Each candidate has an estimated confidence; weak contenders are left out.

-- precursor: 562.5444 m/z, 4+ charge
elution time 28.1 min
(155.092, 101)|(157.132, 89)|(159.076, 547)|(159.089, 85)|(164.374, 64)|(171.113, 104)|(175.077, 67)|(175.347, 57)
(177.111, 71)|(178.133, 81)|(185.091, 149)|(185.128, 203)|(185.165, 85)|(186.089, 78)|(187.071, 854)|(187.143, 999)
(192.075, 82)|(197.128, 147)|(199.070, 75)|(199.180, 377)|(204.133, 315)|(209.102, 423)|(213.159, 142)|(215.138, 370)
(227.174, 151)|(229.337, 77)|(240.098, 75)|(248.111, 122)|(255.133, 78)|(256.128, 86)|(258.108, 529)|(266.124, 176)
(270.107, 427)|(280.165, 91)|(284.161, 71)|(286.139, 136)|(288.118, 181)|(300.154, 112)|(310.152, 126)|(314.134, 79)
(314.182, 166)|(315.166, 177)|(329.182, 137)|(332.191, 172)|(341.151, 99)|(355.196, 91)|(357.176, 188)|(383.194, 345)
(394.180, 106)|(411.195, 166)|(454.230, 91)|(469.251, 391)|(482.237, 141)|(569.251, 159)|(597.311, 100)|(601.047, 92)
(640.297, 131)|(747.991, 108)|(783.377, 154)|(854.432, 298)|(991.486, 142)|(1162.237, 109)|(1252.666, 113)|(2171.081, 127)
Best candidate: ADTLADAVLITTAHAWQHQGK (90%)
Mods: none; Theoretical neutral mass: 2246.1444 Da; Error: +1.8 ppm; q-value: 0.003; Measured neutral mass: 2246.148 Da
Annotated peaks:
a2 159.076
Imm-W 159.089
b2 187.071
y2 204.133
int. ADA 258.108
b3-H2O 270.107
int. DAV 286.139
b3 288.118
int. LAD 300.154
int. TAH 310.152
y3-H2O 314.182
y3-NH3 315.166
y3 332.191
int. ADAV 357.176
b4-H2O 383.194
int. QHQ 394.180
int. TTAH 411.195
b5-H2O 454.230
y4 469.251
b6-H2O 569.251
y5 597.311
b7-H2O 640.297
y6 783.377
y7 854.432
y8 991.486

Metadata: Proteolysis was carried out with trypsin. For these spectra the fragmentation method was HCD.